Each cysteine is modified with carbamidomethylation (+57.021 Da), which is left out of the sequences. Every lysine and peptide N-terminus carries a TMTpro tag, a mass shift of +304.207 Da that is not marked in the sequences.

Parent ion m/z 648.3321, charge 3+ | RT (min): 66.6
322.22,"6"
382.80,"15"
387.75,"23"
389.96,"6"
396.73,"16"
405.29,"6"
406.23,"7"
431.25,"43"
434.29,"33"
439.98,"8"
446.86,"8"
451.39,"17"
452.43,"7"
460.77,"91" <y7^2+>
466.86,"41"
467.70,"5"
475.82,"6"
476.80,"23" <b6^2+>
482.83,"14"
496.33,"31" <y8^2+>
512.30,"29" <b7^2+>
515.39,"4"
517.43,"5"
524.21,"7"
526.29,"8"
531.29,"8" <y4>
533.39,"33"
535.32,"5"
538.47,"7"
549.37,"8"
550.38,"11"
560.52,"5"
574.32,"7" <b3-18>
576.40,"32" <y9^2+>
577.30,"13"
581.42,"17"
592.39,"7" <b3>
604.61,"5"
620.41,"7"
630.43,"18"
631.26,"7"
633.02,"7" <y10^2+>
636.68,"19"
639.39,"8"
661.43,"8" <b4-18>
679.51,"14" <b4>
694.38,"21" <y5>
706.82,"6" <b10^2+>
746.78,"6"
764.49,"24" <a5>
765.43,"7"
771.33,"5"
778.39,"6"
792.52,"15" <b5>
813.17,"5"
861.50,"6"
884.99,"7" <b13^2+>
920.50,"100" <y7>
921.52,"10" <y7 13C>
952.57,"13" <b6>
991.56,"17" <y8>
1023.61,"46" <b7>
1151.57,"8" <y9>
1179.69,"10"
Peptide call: SVTSLCAPEYENIR
Certainty: 0.99
Mods: only the fixed ones
Formula: C77[13C]7H136N20[15N]2O28S
Precursor error: -2.4 ppm
Matched intensity: 51%
Bonds covered: 8 of 13
Protein match: FYVE, RhoGEF and PH domain-containing protein 6 (FGD6, Q6ZV73)
Organism: Homo sapiens
Neutral mass: 1941.974 Da
Stretches of unproven order: S1-T3, P8-E9, E11-I13

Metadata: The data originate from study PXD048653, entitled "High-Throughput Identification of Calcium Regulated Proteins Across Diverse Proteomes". In terms of species, the sample is from Homo sapiens. Proteome integral solubility alteration (PISA) thermal stability assays were used to find proteins whose thermostability changes with calcium, across human cell lysate, yeast lysate and mouse mitochondria. In these runs, HEK293T lysates treated with EGTA, calcium, magnesium or calcium plus magnesium were heated over a 42-62 °C gradient, and the soluble fractions were TMTpro-multiplexed and fractionated. Proteolysis: trypsin. Run on Orbitrap Eclipse, fragmented with CID. Expect fragment mass errors of up to 0.5 m/z.